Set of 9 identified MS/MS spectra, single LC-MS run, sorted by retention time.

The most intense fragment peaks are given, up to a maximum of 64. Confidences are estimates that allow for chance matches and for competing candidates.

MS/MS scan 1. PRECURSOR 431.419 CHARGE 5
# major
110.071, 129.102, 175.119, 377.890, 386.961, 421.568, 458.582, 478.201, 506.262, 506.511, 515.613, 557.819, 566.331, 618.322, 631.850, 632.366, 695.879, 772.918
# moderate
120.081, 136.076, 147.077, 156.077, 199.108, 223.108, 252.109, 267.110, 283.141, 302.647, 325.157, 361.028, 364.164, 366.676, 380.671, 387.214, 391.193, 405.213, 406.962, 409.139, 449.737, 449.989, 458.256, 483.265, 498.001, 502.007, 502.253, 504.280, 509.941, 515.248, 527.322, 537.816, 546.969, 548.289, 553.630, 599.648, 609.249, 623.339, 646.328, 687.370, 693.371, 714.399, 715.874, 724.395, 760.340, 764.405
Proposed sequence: MPEHNPGQMGGTMRLGKRR, high, 90%
What each peak is:
175.119 → y1 +R
537.816 → y9^2
566.331 → y10^2 +G
377.890 → y10^3
631.850 → y11^2 +M
421.568 → y11^3
695.879 → y12^2 +Q
724.395 → y13^2 +G
483.265 → y13^3
772.918 → y14^2 +P
515.613 → y14^3
553.630 → y15^3 +N
405.213 → y18^5 +PEH
609.249 → b5
557.819 → y10-NH3^2
623.339 → y11-NH3^2
687.370 → y12-NH3^2
715.874 → y13-NH3^2
764.405 → y14-NH3^2
252.109 → int. HN
267.110 → int. EH
283.141 → int. PGQ
364.164 → int. PEH
458.256 → int. MRLG
478.201 → int. PEHN
110.071 → Imm-H

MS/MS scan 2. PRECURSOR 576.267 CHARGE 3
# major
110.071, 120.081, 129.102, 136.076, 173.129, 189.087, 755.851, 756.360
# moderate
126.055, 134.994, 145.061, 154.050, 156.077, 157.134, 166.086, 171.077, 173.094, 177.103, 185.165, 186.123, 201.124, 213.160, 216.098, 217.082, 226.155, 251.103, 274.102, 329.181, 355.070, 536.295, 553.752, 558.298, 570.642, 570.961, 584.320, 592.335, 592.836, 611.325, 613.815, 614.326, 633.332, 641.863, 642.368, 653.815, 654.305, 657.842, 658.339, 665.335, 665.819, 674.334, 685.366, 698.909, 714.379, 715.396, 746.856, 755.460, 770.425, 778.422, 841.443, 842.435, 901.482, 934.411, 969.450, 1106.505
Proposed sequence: SEGFSIHTRDSPKCY, high, 90%
What each peak is:
969.450 → y8
1106.505 → y9 +H
553.752 → y9^2
653.815 → y11^2 +SI
755.851 → y13^2 +GF
217.082 → b2 +SE
274.102 → b3 +G
746.856 → y13-H2O^2
189.087 → a2
110.071 → Imm-H
120.081 → Imm-F
136.076 → Imm-Y

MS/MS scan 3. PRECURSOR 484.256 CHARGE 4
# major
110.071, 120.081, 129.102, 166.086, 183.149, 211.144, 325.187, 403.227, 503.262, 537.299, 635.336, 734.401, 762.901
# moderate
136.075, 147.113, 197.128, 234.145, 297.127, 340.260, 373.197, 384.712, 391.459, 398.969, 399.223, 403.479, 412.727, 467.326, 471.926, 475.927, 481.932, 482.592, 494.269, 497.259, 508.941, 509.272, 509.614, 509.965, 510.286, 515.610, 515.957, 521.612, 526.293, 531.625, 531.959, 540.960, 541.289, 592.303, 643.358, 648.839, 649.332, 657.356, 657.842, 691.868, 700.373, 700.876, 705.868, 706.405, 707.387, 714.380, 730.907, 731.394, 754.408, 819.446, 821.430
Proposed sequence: PLNPKANREKM(ox)TQIMF, high, 90%
What each peak is:
166.086 → y1 +F
297.127 → y2 +M
211.144 → b2 +PL
325.187 → b3 +N
762.901 → b13^2
508.941 → b13^3
819.446 → b14^2 +I
183.149 → a2
120.081 → Imm-F
509.272 → b13^3 M+1

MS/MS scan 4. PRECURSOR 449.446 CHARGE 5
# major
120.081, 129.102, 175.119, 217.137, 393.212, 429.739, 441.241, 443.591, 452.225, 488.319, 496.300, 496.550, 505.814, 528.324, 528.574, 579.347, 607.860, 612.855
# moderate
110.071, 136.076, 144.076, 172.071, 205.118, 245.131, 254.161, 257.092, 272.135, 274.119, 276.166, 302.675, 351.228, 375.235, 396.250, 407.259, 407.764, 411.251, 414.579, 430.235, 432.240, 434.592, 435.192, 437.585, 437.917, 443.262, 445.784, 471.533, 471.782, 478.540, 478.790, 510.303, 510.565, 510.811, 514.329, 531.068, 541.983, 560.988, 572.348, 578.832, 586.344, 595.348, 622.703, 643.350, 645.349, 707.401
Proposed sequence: RDYQGPLKEHEVTIFVRR, high, 90%
What each peak is:
175.119 → y1 +R
396.250 → y6^2
445.784 → y7^2 +V
510.303 → y8^2 +E
578.832 → y9^2 +H
643.350 → y10^2 +E
707.401 → y11^2 +K
541.983 → y13^3 +PL
560.988 → y14^3 +G
272.135 → b2 +RD
110.071 → Imm-H
120.081 → Imm-F
136.076 → Imm-Y

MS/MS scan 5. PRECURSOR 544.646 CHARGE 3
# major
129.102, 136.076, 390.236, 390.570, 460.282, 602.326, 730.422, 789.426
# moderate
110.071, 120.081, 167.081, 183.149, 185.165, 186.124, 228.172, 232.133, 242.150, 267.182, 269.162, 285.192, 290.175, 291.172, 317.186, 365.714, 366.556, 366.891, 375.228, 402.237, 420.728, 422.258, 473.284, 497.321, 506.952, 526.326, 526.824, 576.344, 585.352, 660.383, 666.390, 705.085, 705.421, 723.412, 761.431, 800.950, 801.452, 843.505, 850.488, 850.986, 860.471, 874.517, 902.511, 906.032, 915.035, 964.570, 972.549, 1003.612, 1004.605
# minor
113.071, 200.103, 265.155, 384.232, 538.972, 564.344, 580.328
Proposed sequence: RLNLYELKEGRQI, very high, 99%
What each peak is:
473.284 → y4
602.326 → y5 +E
730.422 → y6 +K
365.714 → y6^2
843.505 → y7 +L
422.258 → y7^2
972.549 → y8 +E
384.232 → b3 +RLN
497.321 → b4 +L
660.383 → b5 +Y
789.426 → b6 +E
902.511 → b7 +L
580.328 → b9^2 +KE
242.150 → y2-H2O
761.431 → a6
874.517 → a7
538.972 → precursor-NH3^3
136.076 → Imm-Y

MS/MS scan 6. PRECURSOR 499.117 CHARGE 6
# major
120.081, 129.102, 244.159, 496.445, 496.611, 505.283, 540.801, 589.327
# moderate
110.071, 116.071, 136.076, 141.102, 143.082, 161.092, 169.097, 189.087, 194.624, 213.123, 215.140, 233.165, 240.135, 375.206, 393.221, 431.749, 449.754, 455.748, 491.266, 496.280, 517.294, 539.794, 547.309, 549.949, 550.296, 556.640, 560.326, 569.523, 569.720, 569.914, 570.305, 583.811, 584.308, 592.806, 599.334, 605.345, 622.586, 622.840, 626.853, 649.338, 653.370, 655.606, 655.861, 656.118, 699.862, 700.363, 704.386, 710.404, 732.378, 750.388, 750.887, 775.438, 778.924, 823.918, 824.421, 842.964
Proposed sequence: KELDYERIHKKMLKPAFIFDGRRV, high, 90%
What each peak is:
244.159 → y4^2
375.206 → y6^2 +FD
431.749 → y7^2 +I
505.283 → y8^2 +F
540.801 → y9^2 +A
589.327 → y10^2 +P
393.221 → y10^3
653.370 → y11^2 +K
775.438 → y13^2 +ML
517.294 → y13^3
592.806 → b9^2
842.964 → b13^2
732.378 → y6-NH3
240.135 → b2-H2O
496.280 → precursor-NH3^6
141.102 → int. PA-CO
169.097 → int. PA
110.071 → Imm-H
120.081 → Imm-F
136.076 → Imm-Y
496.445 → precursor-NH3^6 M+1
496.611 → precursor-NH3^6 M+2

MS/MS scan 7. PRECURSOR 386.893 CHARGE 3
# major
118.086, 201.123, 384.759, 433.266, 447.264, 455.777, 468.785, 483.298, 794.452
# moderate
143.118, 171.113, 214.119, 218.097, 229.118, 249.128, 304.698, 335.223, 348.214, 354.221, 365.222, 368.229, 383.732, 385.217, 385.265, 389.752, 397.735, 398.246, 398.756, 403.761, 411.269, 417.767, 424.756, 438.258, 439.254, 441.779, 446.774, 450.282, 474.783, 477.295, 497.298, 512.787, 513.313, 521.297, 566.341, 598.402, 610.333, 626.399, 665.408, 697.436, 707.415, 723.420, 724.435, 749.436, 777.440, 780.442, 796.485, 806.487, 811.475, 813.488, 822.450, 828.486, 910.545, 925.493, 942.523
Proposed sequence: DLRKLAVNMV, very high, 99%
What each peak is:
118.086 → y1 +V
249.128 → y2 +M
229.118 → b2 +DL
385.217 → b3 +R
513.313 → b4 +K
626.399 → b5 +L
697.436 → b6 +A
398.756 → b7^2 +V
910.545 → b8 +N
455.777 → b8^2
521.297 → b9^2 +M
304.698 → b5-H2O^2
389.752 → b7-H2O^2
446.774 → b8-H2O^2
447.264 → b8-NH3^2
512.787 → b9-NH3^2
201.123 → a2
598.402 → a5

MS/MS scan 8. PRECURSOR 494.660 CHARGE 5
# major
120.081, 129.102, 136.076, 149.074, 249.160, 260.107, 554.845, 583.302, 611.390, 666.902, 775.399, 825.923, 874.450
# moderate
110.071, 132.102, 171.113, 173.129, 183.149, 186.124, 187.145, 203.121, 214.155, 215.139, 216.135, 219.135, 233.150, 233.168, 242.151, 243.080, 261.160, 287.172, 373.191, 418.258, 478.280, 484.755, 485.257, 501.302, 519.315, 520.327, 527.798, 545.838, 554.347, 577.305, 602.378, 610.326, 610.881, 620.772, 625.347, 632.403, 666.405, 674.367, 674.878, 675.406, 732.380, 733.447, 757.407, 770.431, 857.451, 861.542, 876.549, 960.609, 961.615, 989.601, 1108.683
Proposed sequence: YISKMVPTSDKGRFYAFGRVF, high, 90%
What each peak is:
478.280 → y4
625.347 → y5 +F
610.326 → y10^2
674.367 → y11^2 +K
775.399 → y13^2 +SD
825.923 → y14^2 +T
874.450 → y15^2 +P
583.302 → y15^3
732.380 → b13^2
249.160 → a2
120.081 → Imm-F
136.076 → Imm-Y

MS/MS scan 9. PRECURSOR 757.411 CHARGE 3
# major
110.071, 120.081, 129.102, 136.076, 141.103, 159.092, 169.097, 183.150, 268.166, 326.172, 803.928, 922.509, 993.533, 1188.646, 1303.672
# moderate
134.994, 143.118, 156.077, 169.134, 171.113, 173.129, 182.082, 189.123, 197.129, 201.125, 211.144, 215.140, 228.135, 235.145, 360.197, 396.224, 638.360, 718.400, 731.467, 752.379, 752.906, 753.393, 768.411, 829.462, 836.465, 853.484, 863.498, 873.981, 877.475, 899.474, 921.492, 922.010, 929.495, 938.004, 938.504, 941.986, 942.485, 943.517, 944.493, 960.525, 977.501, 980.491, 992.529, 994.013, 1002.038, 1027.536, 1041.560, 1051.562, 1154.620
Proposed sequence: PAVQQNNLDEDLIRKLAYVA, high, 90%
What each peak is:
189.123 → y2 +VA
873.981 → y15^2
938.004 → y16^2 +Q
1002.038 → y17^2 +Q
1051.562 → y18^2 +V
169.097 → b2 +PA
268.166 → b3 +V
396.224 → b4 +Q
752.379 → b7 +QNN
980.491 → b9 +LD
803.928 → b14^2
1041.560 → b18^2
171.113 → y2-H2O
929.495 → y16-NH3^2
993.533 → y17-NH3^2
141.103 → a2
136.076 → Imm-Y
938.504 → y16^2 M+1

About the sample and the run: Species listed for the study: Escherichia coli and Homo sapiens. Experimental condition: strain: A549; material: cells. No protease step here; the peptides were measured undigested. The peptide ions were fragmented by HCD; the mass spectrometer was Orbitrap Exploris 480.